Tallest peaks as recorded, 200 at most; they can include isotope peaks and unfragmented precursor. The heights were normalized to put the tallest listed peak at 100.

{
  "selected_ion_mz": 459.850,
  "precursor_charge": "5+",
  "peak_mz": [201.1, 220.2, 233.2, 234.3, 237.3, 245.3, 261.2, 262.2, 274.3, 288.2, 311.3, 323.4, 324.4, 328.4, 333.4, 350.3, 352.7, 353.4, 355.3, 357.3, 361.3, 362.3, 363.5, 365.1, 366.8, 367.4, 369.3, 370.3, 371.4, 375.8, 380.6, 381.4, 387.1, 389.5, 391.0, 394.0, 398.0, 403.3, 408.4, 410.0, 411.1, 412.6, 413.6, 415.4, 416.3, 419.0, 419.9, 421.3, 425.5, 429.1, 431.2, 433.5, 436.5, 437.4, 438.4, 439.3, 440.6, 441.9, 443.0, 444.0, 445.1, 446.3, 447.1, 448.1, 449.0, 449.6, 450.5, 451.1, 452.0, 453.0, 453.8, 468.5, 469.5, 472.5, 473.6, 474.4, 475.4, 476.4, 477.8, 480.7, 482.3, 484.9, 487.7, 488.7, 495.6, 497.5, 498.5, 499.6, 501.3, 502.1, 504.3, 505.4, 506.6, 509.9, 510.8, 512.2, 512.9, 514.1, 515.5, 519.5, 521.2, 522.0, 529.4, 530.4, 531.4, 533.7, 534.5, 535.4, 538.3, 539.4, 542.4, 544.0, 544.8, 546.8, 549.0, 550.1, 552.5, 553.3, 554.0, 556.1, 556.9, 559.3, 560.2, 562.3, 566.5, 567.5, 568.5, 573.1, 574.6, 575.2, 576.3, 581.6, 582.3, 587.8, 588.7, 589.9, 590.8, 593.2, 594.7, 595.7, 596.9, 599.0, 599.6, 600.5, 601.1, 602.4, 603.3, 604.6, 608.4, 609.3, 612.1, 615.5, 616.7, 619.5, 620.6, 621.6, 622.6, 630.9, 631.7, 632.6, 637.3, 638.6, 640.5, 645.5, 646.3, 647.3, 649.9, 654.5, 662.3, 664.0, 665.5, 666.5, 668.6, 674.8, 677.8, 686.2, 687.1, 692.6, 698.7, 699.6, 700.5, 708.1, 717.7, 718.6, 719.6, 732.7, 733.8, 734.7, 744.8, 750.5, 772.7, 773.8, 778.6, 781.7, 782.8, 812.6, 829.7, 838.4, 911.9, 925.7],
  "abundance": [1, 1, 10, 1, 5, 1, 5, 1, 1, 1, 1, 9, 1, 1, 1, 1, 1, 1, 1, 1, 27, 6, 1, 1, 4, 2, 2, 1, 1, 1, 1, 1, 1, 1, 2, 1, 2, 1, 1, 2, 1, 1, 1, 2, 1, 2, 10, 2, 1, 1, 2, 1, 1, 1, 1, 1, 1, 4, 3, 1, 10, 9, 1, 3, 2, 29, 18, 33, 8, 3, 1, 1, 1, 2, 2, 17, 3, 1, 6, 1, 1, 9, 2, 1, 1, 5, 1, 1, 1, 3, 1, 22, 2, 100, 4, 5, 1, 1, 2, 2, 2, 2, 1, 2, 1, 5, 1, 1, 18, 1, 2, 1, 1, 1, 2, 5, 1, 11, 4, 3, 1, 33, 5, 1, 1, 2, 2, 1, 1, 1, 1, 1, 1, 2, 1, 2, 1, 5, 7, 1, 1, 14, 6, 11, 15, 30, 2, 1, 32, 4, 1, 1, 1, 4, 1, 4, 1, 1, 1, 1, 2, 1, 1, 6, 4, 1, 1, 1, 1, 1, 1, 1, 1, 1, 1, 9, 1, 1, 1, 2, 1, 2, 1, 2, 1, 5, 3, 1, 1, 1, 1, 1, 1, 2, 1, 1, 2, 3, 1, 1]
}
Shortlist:
1. FIVHPFALPYHHQSFLSVR: very strong
Chemical formula: C112H159N29O24
Calculated mass: 2294.2113 Da
Backbone bonds with an ion: 7 of 18
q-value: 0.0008
Protein match: Thioredoxin-like fold domain-containing protein (SELMODRAFT_270941, D8RL44)
Residues: 78-96
Measured neutral mass: 2294.214 Da
Stretches of unproven order: F1-I2, V3-H4, P5-L8, P9-Y10, H11-S14, S17-R19
Peak annotations: y3 at 361.3, y4 at 474.4, y5 at 621.6, y9^2 at 556.1, y11^2 at 686.2, y15^3 at 600.5, b2 at 261.2, b4 at 497.5, b14^3 at 559.3, b15^3 at 608.4, a2 at 233.2, y3 13C at 362.3, y4 13C at 475.4, b4 13C at 498.5, y5 13C at 622.6

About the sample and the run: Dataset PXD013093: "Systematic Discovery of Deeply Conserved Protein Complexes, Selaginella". Sample origin: Selaginella moellendorffii. Conditions of this sample: run type: fraction series; material: green tissue; extract: native protein extract, size exclusion chromatography; fraction: SEC fraction 23. The protease here was trypsin. Instrument = Orbitrap Fusion Lumos. MS2 resolution: low (0.5 m/z tolerance).